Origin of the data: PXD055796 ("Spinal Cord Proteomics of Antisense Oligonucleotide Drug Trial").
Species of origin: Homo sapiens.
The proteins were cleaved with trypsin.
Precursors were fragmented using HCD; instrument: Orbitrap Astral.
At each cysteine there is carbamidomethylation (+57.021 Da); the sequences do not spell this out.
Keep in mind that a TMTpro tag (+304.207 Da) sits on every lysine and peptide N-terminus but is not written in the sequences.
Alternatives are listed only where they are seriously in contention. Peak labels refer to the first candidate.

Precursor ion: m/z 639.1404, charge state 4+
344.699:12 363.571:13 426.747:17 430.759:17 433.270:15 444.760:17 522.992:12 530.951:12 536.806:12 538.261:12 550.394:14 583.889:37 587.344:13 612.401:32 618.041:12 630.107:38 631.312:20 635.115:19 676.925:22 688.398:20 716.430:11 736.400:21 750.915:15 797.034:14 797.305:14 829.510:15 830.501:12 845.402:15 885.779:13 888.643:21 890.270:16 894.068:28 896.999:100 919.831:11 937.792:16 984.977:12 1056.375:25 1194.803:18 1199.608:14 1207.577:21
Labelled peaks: y2 (550.394) | y5^2 (583.889) | y6^2 (612.401) | y7^2 (676.925) | y9^3 (522.992) | b2 (433.270) | b4 (587.344) | b5 (688.398)
Putative peptide: AGPGTLSVTIEGPSKVK
Confidence in the match: near certain, 99%
Close rivals: none in contention
Calculated monoisotopic mass: 2552.5359 Da
Precursor mass error: -1.3 ppm
Matched intensity: 21%
Bonds covered: 8 of 16
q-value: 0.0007
From protein: Filamin-B (FLNB, O75369)
Taxon: Homo sapiens
Measured neutral mass: 2552.532 Da
Residues whose order the peaks leave open: A1-G2, P3-G4, L6-V8, T9-I10, P13-K15, V16-K17